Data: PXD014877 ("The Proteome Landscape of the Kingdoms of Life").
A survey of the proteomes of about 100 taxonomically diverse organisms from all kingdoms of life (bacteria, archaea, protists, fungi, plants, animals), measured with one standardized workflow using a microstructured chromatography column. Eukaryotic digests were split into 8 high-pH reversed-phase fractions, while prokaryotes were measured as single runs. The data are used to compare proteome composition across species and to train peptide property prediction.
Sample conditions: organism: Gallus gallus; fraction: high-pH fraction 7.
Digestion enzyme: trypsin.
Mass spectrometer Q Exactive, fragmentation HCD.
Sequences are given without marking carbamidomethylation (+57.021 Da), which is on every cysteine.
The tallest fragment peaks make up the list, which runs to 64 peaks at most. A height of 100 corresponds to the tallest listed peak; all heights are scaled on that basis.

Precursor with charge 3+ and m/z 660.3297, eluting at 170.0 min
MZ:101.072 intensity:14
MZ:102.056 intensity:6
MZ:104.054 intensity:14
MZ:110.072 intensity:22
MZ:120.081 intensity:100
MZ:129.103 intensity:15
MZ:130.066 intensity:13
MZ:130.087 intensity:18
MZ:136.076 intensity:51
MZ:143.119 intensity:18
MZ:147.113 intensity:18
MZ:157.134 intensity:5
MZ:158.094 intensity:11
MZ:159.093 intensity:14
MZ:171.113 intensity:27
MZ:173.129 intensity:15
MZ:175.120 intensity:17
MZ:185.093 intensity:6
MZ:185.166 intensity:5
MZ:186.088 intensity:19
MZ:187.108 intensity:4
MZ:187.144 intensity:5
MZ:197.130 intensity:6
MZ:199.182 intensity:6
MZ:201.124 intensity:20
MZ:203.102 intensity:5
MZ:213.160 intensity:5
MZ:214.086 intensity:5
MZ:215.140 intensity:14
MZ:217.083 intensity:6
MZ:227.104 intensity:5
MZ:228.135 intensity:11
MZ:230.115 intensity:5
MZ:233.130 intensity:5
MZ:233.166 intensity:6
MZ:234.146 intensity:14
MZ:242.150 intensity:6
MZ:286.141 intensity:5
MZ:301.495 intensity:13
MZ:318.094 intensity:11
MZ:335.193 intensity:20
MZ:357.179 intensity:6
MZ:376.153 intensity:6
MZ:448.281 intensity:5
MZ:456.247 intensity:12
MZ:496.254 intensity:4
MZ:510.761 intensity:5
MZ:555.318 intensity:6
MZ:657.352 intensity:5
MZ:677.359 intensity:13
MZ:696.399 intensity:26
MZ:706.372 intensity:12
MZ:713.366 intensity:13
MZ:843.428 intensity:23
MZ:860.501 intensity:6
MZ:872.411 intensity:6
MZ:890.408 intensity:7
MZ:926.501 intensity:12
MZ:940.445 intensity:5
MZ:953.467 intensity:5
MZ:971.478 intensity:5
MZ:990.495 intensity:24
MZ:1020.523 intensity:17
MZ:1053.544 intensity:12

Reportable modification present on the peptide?
Yes. Modification list: oxidation on M12.

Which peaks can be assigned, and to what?
147.11 (y1), 234.15 (y2), 335.19 (y3), 448.28 (y4), 696.40 (y6), 843.43 (y7), 990.50 (y8), 940.45 (y17^2), 171.11 (b2), 890.41 (b9), 129.10 (y1-H2O), 130.09 (y1-NH3), 159.09 (y3-H2O^2), 926.50 (y8-CH4SO), 456.25 (b5-H2O), 555.32 (b6-H2O), 872.41 (b9-H2O), 971.48 (b10-H2O), 143.12 (a2), 173.13 (TV-CO internal), 185.09 (TT-H2O internal), 187.11 (VS internal), 187.14 (IT-CO internal), 197.13 (IT-H2O internal), 201.12 (TV internal), 203.10 (TT internal), 215.14 (IT internal), 318.09 (SDD internal), 104.05 (immonium M), 120.08 (immonium F)

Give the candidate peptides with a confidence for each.
VATTTVSDDVFM(+15.99)TFITSK
Chance of being right: 99%
Other possibilities: -

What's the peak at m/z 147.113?
The signal at m/z 147.113 is annotated y1: the last residue (K), charge 1+.